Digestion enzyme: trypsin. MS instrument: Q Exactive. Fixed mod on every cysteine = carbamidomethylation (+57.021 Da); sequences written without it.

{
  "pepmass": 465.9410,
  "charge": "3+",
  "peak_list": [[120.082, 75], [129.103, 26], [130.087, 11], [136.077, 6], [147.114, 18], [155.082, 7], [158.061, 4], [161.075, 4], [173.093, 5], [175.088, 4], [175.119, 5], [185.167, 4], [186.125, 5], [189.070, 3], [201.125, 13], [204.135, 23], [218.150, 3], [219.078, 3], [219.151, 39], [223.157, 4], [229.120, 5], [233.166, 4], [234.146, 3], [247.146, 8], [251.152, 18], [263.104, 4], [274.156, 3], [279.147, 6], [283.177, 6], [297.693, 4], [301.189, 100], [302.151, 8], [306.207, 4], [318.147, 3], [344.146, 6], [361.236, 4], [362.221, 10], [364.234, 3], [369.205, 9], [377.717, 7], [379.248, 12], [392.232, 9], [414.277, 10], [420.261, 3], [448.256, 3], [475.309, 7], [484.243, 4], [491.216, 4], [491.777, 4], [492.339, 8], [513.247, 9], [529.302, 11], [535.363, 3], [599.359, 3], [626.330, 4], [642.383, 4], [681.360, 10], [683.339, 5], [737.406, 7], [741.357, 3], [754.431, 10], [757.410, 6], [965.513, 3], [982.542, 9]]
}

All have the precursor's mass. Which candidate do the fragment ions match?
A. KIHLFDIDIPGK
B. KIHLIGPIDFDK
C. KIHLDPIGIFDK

A, which is KIHLFDIDIPGK.

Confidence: 0.99
Assignments: {"301.189": "y(3)", "120.082": "Imm-F", "129.103": "y(1)-H2O", "204.135": "y(2)", "251.152": "IH internal", "147.114": "y(1)", "201.125": "DI-CO internal", "379.248": "b(3)", "529.302": "y(5)", "130.087": "y(1)-NH3", "362.221": "b(3)-NH3", "414.277": "y(4)", "754.431": "b(6)", "513.247": "HLFD internal", "982.542": "b(8)", "369.205": "b(6)-NH3 2+", "492.339": "b(4)", "737.406": "b(6)-NH3", "155.082": "PG internal", "377.717": "b(6) 2+", "475.309": "b(4)-NH3", "283.177": "y(3)-H2O", "757.410": "y(7)", "344.146": "DID internal", "186.125": "y(2)-H2O", "229.120": "DI internal", "491.777": "b(8) 2+", "361.236": "b(3)-H2O", "263.104": "FD internal", "223.157": "IH-CO internal", "642.383": "y(6)", "491.216": "FDID internal", "364.234": "IHL internal", "965.513": "b(8)-NH3"}